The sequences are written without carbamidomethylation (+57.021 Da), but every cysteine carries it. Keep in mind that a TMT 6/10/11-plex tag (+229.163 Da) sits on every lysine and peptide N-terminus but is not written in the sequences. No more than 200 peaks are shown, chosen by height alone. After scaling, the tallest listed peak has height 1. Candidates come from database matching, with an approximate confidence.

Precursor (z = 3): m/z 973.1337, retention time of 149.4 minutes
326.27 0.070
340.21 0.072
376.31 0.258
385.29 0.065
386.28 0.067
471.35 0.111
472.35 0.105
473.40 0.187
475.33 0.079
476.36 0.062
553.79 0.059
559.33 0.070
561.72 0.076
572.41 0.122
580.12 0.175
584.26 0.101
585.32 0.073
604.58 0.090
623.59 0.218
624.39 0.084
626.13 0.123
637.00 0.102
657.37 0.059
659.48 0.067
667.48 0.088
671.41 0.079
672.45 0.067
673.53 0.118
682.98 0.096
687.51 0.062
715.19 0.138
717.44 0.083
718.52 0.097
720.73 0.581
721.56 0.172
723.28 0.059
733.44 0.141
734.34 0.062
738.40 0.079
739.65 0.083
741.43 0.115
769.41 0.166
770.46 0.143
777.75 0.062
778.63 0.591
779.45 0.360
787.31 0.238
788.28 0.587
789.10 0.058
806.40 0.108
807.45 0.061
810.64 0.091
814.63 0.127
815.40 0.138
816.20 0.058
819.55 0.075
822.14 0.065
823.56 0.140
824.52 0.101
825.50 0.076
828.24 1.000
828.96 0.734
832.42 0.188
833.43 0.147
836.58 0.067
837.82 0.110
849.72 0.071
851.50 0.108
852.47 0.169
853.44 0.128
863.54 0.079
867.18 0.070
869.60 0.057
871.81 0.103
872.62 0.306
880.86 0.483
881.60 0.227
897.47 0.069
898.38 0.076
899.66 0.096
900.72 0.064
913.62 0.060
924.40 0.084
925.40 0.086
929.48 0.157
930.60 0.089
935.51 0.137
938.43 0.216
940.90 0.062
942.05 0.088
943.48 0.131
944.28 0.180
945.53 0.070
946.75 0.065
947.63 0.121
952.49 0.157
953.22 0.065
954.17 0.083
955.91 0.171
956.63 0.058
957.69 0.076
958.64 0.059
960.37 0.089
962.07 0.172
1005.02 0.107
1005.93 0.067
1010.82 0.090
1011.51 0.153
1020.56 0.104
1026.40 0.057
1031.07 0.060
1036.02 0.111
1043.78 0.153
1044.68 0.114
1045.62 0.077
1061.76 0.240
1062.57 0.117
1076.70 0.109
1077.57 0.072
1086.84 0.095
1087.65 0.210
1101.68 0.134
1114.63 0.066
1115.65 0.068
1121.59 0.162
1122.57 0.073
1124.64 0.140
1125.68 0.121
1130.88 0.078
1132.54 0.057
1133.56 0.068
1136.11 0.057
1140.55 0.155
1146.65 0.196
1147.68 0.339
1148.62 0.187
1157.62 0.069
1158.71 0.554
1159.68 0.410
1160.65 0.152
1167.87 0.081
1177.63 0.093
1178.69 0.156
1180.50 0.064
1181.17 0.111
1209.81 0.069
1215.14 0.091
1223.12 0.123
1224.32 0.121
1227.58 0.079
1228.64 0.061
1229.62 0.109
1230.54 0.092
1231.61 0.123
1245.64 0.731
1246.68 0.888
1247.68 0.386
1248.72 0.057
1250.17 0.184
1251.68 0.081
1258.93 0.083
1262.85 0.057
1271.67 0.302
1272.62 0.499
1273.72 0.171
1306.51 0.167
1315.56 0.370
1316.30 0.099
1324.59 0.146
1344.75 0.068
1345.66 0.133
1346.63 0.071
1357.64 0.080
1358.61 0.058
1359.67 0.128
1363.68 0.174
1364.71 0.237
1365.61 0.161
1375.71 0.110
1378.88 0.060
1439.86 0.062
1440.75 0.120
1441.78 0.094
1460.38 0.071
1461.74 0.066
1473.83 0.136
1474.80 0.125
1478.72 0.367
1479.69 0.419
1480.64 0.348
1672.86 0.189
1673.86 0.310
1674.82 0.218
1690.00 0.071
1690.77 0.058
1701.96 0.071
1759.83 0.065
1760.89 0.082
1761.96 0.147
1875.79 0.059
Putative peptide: SCQSMTSLFSNTVSPTQDGTSSLPR
Assignment confidence: 0.90
Mass error: -0.1 ppm
Backbone bonds with an ion: 14 of 24
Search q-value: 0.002
From protein: Tetratricopeptide repeat protein 28 (TTC28, Q96AY4)
Residues: 1359-1383
Protein's organism: Homo sapiens
Measured neutral mass: 2916.379 Da
What each peak is:
m/z 385.29: y(3) +LPR
m/z 559.33: y(5) +SS
m/z 717.44: y(7) +GT
m/z 832.42: y(8) +D
m/z 960.37: y(9) +Q
m/z 1061.76: y(10) +T
m/z 1158.71: y(11) +P
m/z 580.12: y(11)²⁺
m/z 1245.64: y(12) +S
m/z 623.59: y(12)²⁺
m/z 1344.75: y(13) +V
m/z 897.47: y(17)²⁺
m/z 954.17: y(18)²⁺ +L
m/z 823.56: b(5)
m/z 924.40: b(6) +T
m/z 1011.51: b(7) +S
m/z 1124.64: b(8) +L
m/z 1271.67: b(9) +F
m/z 1672.86: b(13)
m/z 1759.83: b(14) +S
m/z 880.86: b(14)²⁺
m/z 1043.78: b(17)²⁺ +PTQ
m/z 943.48: y(9)-NH3
m/z 806.40: b(5)-NH3
m/z 778.63: b(12)-H2O²⁺
m/z 828.24: b(13)-H2O²⁺
m/z 807.45: b(5)-NH3+i
m/z 1062.57: y(10)+i
m/z 1125.68: b(8)+i
m/z 1159.68: y(11)+i
m/z 1760.89: b(14)+i

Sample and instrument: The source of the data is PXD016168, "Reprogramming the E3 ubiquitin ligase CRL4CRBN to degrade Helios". Sample organism: Homo sapiens. Digest: trypsin. Run on Orbitrap Fusion Lumos, fragmented with CID. Fragment m/z values are accurate only to about 0.5.